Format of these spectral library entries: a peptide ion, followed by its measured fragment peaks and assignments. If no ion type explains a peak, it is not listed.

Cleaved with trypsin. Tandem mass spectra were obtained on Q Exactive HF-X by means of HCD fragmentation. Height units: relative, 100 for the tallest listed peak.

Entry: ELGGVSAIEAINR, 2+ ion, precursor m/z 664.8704
<pre>
102.0563/4 a(1)
175.1211/13 y(1)
214.1210/6 internal GGV
215.1420/48 a(2)
225.1265/15 b(2)-H2O
228.1378/7 internal LGG
243.1368/14 b(2)
282.1492/11 b(3)-H2O
289.1652/10 y(2)
301.1545/5 internal GGVS
327.2065/4 internal LGGV
339.1705/27 b(4)-H2O
357.1810/8 b(4)
402.2513/6 y(3)
428.2560/11 a(5)
438.2410/10 b(5)-H2O
456.2510/7 b(5)
473.2891/20 y(4)
525.2758/6 b(6)-H2O
602.3342/28 y(5)
715.4188/33 y(6)
786.4580/33 y(7)
873.4895/100 y(8)
1029.5820/10 y(10)
1086.6060/39 y(11)
</pre>
Reliability: 0.99

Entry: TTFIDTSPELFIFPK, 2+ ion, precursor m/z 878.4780
<pre>
120.0825/99 imm F
129.1040/6 y(1)-H2O
130.0882/10 y(1)-NH3
147.1147/8 y(1)
175.1093/17 a(2)
185.0946/31 b(2)-H2O
203.1053/27 b(2)
217.0849/4 internal DT
221.1316/4 internal TF-CO
226.1576/6 y(2)-H2O
227.1052/4 internal PE
229.1215/4 internal ID
233.1679/41 internal FI-CO
244.1687/44 y(2)
245.1315/3 internal FP
249.1262/9 internal TF
261.1631/17 internal FI
312.1602/2 internal IDT-H2O
330.1705/4 internal IDT
332.1646/100 b(3)-H2O
340.1906/7 internal PEL
350.1754/44 b(3)
362.2127/3 internal TFI
373.2263/3 y(3)-H2O
376.1912/22 internal FID
391.2388/42 y(3)
435.2681/8 a(4)
445.2517/3 b(4)-H2O
463.2627/9 b(4)
477.2380/8 internal TFID
487.2612/9 internal PELF
495.7905/3 y(8)^2+
504.3241/12 y(4)
560.2771/6 b(5)-H2O
578.2908/7 b(5)
600.3483/8 internal PELFI
651.3959/11 y(5)
661.3242/3 b(6)-H2O
679.3386/4 b(6)
747.4183/11 internal PELFIF
764.4841/7 y(6)
990.5785/56 y(8)
1077.6121/27 y(9)
1178.6615/25 y(10)
1275.6704/6 y(11)-H2O
1293.6892/53 y(11)
1406.7720/18 y(12)
1407.7772/19 y(12) iso1
1553.8368/5 y(13)
</pre>
Reliability: 0.99

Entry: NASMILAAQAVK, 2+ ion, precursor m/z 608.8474
<pre>
101.0724/5 imm Q
104.0545/9 imm M
129.1040/31 y(1)-H2O
130.0883/12 y(1)-NH3
143.0835/5 internal AA
143.1198/45 internal AV-CO
147.1147/29 y(1)
158.0945/91 a(2)
169.0626/13 b(2)-NH3
171.1153/25 internal AV
186.0898/100 b(2)
191.0876/5 internal SM-CO
199.1834/7 internal IL-CO
200.1055/5 internal AQ
219.0825/14 internal SM
227.1786/4 internal IL
245.1292/8 a(3)
246.1844/7 y(2)
255.1119/75 b(3)-H2O
256.0957/5 b(3)-NH3
271.1424/11 internal AAQ
272.1094/8 internal ASM-H2O
273.1227/23 b(3)
290.1207/4 internal ASM
299.1761/4 internal QAV
314.1576/4 internal SMI-H2O
317.2217/15 y(3)
332.1666/9 internal SMI
342.1807/12 internal AAQA
384.2297/5 internal LAAQ
386.1544/36 b(4)-H2O
403.2038/4 internal ASMI
404.1634/15 b(4)
428.2587/6 y(4)-NH3
445.2847/14 y(4)
489.2525/5 a(5)
500.2271/5 b(5)-NH3
516.3218/31 y(5)
517.2485/9 b(5)
587.3589/68 y(6)
700.4445/100 y(7)
813.5304/65 y(8)
944.5711/38 y(9)
1031.6044/58 y(10)
</pre>
Reliability: 0.99

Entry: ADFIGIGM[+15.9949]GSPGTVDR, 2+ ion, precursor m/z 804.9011
<pre>
120.0826/100 imm F
159.0785/13 a(2)
175.1216/17 y(1)
228.1375/4 internal GIG
290.1505/7 y(2)
318.1878/6 internal FIG
334.1437/59 b(3)
373.1787/7 internal GTVD
389.2207/5 y(3)
419.2346/8 a(4)
433.2176/5 internal DFIG
447.2293/6 b(4)
476.2588/8 a(5)
496.7339/6 y(10)^2+
504.2476/27 b(5)
589.3442/5 a(6)
617.3370/6 b(6)
638.3322/14 y(13)^2+
644.3434/49 y(6)
731.3801/8 y(7)
788.4033/26 y(8)
871.4353/7 y(9)-CH4SO
928.4583/35 y(10)-CH4SO
935.4404/12 y(9)
974.4528/5 y(10)-H2O
992.4589/71 y(10)
1041.5491/5 y(11)-CH4SO
1098.5680/25 y(12)-CH4SO
1105.5406/15 y(11)
1162.5659/55 y(12)
1275.6562/5 y(13)
</pre>
Reliability: 0.99

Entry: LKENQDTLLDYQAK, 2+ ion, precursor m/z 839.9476
<pre>
101.0727/5 imm Q
129.1041/100 y(1)-H2O
130.0882/6 y(1)-NH3
136.0774/13 imm Y
147.1147/15 y(1)
200.1412/5 y(2)-H2O
218.1528/28 y(2)
225.1632/3 b(2)-NH3
226.0858/2 internal EN-H2O
240.1372/6 internal KE-H2O
242.1894/31 b(2)
244.0970/3 internal EN
251.1055/2 internal DY-CO
258.1477/2 internal KE
279.1007/2 internal DY
292.1323/5 internal YQ
328.2029/5 y(3)-H2O
329.1857/8 y(3)-NH3
346.2128/12 y(3)
353.2238/5 b(3)-H2O
363.1721/2 internal YQA
371.2334/19 b(3)
407.1620/2 internal DYQ
468.2519/2 b(4)-NH3
485.2805/4 b(4)
509.2787/37 y(4)
520.2487/2 internal LDYQ
585.8116/3 b(10)^2+
596.3165/4 b(5)-NH3
607.2845/2 y(5)-NH3
613.3352/5 b(5)
624.3066/23 y(5)
710.3519/3 b(6)-H2O
711.3450/2 b(6)-NH3
728.3680/10 b(6)
737.3922/16 y(6)
766.8984/1 b(13)^2+
774.8954/2 y(13)-NH3^2+
775.3930/3 y(13)-NH3^2+ iso1
783.4038/18 y(13)^2+
829.4164/3 b(7)
830.9410/6 p-H2O^2+
831.4366/17 p-NH3^2+
850.4807/9 y(7)
924.4862/2 b(8)-H2O
925.4771/2 b(8)-NH3
942.5002/7 b(8)
951.5278/16 y(8)
1038.5541/1 b(9)-NH3
1049.5231/2 y(9)-NH3
1055.5902/7 b(9)
1066.5560/17 y(9)
1170.6172/15 b(10)
1177.5917/4 y(10)-NH3
1194.6138/6 y(10)
1291.6240/3 y(11)-NH3
1308.6586/14 y(11)
1333.6914/4 b(11)
1419.6934/4 y(12)-H2O
1420.6655/4 y(12)-NH3
1437.7024/22 y(12)
1461.7386/4 b(12)
1462.7455/4 b(12) iso1
1532.7764/2 b(13)
1533.7748/2 b(13) iso1
</pre>
Reliability: 0.99

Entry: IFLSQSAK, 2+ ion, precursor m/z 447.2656
<pre>
101.0728/3 imm Q
120.0826/43 imm F
129.1041/17 y(1)-H2O
130.0881/8 y(1)-NH3
147.1148/19 y(1)
201.1260/100 y(2)-NH3
218.1528/2 y(2)
233.1680/36 a(2)
261.1631/14 b(2)
305.1860/5 y(3)
329.1844/1 internal LSQ
416.2206/2 y(4)-NH3
433.2434/2 y(4)
520.2800/15 y(5)
615.3539/3 y(6)-H2O
633.3665/42 y(6)
780.4350/22 y(7)
</pre>
Reliability: 0.99